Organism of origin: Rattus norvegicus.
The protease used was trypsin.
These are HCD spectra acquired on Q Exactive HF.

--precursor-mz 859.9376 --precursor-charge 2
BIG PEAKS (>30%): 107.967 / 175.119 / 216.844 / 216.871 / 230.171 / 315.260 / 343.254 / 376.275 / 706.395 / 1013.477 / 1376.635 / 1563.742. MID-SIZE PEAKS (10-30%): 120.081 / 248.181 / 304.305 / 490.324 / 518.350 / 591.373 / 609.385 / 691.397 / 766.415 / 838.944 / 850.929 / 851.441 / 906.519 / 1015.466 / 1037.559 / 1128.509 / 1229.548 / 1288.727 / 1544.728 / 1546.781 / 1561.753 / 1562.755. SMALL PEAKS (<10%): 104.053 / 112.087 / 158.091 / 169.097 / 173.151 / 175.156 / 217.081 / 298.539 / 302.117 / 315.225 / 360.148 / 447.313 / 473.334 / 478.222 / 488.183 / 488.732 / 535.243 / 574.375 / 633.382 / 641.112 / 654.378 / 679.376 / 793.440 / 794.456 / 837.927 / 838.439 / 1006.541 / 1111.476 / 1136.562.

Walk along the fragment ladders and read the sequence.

A neutral mass of 1717.861 Da follows from the precursor at m/z 859.9376 with charge 2+.

The y series goes from the C-terminus, and its starting value is water plus a proton (19.018):
y1 175.119: +156.101 = R
y? 478.222: +303.103 = unidentified residues
y? 535.243: +57.021 = G
y? 1013.477: +478.234 = unidentified residues
y? 1128.509: +115.032 = a gap consistent with D
y? 1229.548: +101.039 = T
y? 1376.635: +147.087 = F
Remaining mass between the last y ion and MH+: 342.23 = L/I with the terminal +229.16

b series, N-terminal residue first, counted from a proton (1.007):
b1 343.254: +342.247 = L/I with the terminal +229.16
b2 490.324: +147.070 = F
b3 591.373: +101.049 = T
b4 706.395: +115.022 = a gap consistent with D
b5 793.440: +87.045 = S
b6 906.519: +113.079 = L/I
b7 1037.559: +131.040 = M

From b 1037.559, y 535.243 and the neutral mass: 147.07 = F

The steps fix [+229.1629]-LFT[115.022]SLMFG[303.103]R, where a mass stands for residues that they leave open. I and L are not distinguished.

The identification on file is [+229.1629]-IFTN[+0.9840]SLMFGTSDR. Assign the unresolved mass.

Gap 115.022 -> N[+0.9840] (115.027)
Gap 303.103 -> TSD (303.107)
Peptide mass: 1717.855 Da (calculated).

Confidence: very strong, 99%
Peak assignments: 104.053 [immonium M], 112.087 [immonium R-NH3], 120.081 [immonium F], 158.091 [y1-NH3], 175.119 [y1], 217.081 [internal TN[+0.9840]], 230.171 [tag ion], 315.260 [a1], 343.254 [b1], 360.148 [y3-NH3], 478.222 [y4], 490.324 [b2], 535.243 [y5], 591.373 [b3], 706.395 [b4], 793.440 [b5], 850.929 [p-H2O^2], 906.519 [b6], 1013.477 [y9], 1037.559 [b7], 1111.476 [y10-NH3], 1128.509 [y10], 1229.548 [y11], 1376.635 [y12], 1544.728 [b12]